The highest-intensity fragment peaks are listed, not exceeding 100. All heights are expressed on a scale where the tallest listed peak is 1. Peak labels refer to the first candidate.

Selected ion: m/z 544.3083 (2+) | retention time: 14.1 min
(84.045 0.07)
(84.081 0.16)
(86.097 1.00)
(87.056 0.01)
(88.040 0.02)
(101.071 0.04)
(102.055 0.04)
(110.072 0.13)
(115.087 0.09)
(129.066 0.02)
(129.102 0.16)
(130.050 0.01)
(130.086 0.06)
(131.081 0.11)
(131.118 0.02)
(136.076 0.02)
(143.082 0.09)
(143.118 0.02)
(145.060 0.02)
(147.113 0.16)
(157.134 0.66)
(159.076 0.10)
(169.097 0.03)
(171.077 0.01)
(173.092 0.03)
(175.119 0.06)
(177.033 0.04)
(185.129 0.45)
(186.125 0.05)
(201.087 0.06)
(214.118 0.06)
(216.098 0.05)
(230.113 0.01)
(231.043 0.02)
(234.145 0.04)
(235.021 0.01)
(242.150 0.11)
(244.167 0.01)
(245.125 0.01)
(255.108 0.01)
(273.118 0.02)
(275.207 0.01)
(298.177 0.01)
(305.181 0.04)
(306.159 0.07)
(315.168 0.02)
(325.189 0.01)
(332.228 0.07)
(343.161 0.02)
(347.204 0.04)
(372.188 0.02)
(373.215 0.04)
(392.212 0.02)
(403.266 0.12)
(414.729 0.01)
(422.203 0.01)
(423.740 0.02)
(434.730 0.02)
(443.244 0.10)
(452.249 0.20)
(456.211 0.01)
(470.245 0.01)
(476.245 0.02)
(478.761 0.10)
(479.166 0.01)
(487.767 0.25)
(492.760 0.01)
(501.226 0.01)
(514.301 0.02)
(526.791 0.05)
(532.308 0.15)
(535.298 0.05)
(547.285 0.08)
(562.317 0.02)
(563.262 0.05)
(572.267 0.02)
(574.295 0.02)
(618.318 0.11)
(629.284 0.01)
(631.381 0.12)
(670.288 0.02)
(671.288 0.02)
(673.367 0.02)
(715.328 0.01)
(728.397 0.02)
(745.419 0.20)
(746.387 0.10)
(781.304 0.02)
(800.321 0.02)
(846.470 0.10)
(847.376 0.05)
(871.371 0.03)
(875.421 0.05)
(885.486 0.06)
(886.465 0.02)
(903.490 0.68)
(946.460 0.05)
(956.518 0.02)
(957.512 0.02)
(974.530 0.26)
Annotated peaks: 86.10 -> imm. L/I | 903.49 -> y9 | 157.13 -> a2 | 185.13 -> b2 | 974.53 -> y10 | 487.77 -> y10++ | 452.25 -> y9++ | 745.42 -> y7 | 129.10 -> y1-H2O | 147.11 -> y1 | 84.08 -> imm. K-NH3 | 532.31 -> y5 | 403.27 -> y4 | 631.38 -> y6 | 131.08 -> internal GT-CO | 242.15 -> b3 | 478.76 -> y10-H2O++ | 443.24 -> y9-H2O++ | 159.08 -> internal GT | 846.47 -> y8 | 84.05 -> imm. E-H2O | 332.23 -> y3 | 130.09 -> y1-NH3 | 885.49 -> y9-H2O | 201.09 -> internal EA | 214.12 -> internal NV | 216.10 -> internal TN | 535.30 -> precursor-H2O++ | 186.13 -> internal GK | 102.06 -> imm. E | 101.07 -> internal AG-CO | 373.22 -> y7++ | 173.09 -> internal EA-CO | 886.47 -> y9-NH3 | 423.74 -> y8++ | 372.19 -> internal GTNV | 514.30 -> y5-H2O | 957.51 -> y10-NH3 | 129.07 -> internal AG | 343.16 -> internal NVE | 315.17 -> internal TNV | 956.52 -> y10-H2O | 273.12 -> internal GTN | 728.40 -> y7-NH3 | 87.06 -> imm. N | 325.19 -> b4-H2O | 275.21 -> y2 | 230.11 -> internal AGT | 414.73 -> y8-H2O++ | 255.11 -> internal GTN-H2O
Leading candidate: LAGTNVEAGKK
ID confidence: firm, 99%
Close rivals: none found
Mods: none; Error: -1.2 ppm; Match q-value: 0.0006; Protein: Succinate--CoA ligase [ADP-forming] subunit beta (sucC, A0ABX6EIR5); Residues: 350-360; Neutral mass: 1086.602 Da; Residues the ladder does not order: none

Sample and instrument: The origin of the sample is Methylocystis hydrogenophila. The peptides come from proteins digested with trypsin. The instrument used was Q Exactive.